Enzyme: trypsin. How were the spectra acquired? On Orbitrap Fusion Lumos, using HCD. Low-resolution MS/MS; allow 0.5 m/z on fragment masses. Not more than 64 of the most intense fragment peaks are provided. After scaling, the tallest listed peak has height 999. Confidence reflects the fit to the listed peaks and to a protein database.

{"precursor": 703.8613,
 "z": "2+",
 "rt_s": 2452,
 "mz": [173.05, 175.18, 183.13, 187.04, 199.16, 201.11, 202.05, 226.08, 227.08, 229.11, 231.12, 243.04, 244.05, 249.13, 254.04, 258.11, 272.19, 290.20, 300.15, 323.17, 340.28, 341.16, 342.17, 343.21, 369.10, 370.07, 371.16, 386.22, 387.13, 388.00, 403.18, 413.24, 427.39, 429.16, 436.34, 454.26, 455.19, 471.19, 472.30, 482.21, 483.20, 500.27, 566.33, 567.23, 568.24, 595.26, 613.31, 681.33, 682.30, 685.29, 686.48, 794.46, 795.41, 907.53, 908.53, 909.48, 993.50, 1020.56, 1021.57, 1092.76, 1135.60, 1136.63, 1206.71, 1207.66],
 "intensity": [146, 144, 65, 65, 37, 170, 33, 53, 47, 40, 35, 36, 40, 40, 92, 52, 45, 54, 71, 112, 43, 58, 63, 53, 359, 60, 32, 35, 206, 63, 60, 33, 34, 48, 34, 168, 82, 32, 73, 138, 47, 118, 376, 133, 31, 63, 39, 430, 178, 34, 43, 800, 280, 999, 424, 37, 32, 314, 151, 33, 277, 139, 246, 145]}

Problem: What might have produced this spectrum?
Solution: EAADILLDYIDR 99%

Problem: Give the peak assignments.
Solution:
y1+ 175.18
y2+ 290.20
y3+ 403.18
y4+ 566.33
y5+ 681.33
y6+ 794.46
y7+ 907.53
y7++ 454.26
y8+ 1020.56
y9+ 1135.60
y10+ 1206.71
b2+ 201.11
b4+ 387.13
b5+ 500.27
b6+ 613.31
y3-NH3+ 386.22
b2-H2O+ 183.13
b3-H2O+ 254.04
b4-H2O+ 369.10
b5-H2O+ 482.21
b6-H2O+ 595.26
a2+ 173.05
a5+ 472.30
b4-H2O+ 13C 370.07
b4+ 13C 388.00
y4+ 13C 567.23
y5+ 13C 682.30
y6+ 13C 795.41
y7+ 13C 908.53
y8+ 13C 1021.57
y9+ 13C 1136.63
y10+ 13C 1207.66

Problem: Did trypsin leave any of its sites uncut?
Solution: None.

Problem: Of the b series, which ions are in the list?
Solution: b2, b4, b5 and b6.

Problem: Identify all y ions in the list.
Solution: y1, y2, y3, y4, y5, y6, y7, y8, y9 and y10.

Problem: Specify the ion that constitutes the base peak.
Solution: m/z 907.53 represents y7+, namely the last 7 residues (LLDYIDR), charge 1+.